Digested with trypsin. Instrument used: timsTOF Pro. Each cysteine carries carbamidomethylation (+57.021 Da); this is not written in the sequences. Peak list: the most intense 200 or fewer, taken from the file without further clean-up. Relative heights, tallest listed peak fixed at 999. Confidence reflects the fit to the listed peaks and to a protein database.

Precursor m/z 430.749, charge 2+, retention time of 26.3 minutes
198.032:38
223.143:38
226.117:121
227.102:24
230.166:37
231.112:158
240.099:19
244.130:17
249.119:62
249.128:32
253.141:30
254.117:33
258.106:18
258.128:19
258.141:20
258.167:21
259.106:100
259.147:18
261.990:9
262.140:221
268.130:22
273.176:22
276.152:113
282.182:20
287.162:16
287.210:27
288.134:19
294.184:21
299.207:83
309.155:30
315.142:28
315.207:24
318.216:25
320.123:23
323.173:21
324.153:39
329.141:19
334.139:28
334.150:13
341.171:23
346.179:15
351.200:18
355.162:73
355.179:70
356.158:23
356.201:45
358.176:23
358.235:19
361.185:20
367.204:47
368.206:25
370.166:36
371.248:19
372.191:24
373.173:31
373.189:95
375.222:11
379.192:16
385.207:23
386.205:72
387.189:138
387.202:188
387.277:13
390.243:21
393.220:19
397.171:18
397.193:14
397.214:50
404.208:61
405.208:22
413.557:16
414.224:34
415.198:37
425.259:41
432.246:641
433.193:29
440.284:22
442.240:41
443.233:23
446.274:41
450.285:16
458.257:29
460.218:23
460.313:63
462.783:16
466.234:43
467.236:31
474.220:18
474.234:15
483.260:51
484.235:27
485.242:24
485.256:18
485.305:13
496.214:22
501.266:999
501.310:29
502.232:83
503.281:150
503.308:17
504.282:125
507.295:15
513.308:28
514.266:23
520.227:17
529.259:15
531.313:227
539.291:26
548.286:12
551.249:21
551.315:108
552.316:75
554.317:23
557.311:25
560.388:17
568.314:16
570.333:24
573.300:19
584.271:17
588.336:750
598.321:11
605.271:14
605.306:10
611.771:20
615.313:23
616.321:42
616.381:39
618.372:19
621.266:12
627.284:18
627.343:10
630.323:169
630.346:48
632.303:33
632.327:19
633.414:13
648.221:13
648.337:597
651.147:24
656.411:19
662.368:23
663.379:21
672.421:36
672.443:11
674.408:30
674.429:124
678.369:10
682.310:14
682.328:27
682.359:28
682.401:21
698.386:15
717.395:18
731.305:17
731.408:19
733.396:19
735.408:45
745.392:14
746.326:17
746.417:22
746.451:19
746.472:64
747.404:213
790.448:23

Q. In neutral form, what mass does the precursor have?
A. 859.483 Da, calculated as (m/z − 1.00728) × 2.

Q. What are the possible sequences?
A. LVFPQEK
Confidence: secure

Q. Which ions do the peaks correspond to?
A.
* 276.152 = y2 +EK
* 404.208 = y3 +Q
* 501.266 = y4 +P
* 648.337 = y5 +F
* 747.404 = y6 +V
* 258.141 = y2-H2O
* 386.205 = y3-H2O
* 387.189 = y3-NH3
* 483.260 = y4-H2O
* 484.235 = y4-NH3
* 630.323 = y5-H2O
* 568.314 = b5-NH3
* 355.162 = PQE internal
* 373.189 = FPQ internal
* 502.232 = FPQE internal
* 405.208 = y3 isotope

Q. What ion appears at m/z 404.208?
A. m/z 404.208 = y3; the last 3 residues (QEK), charge 1+.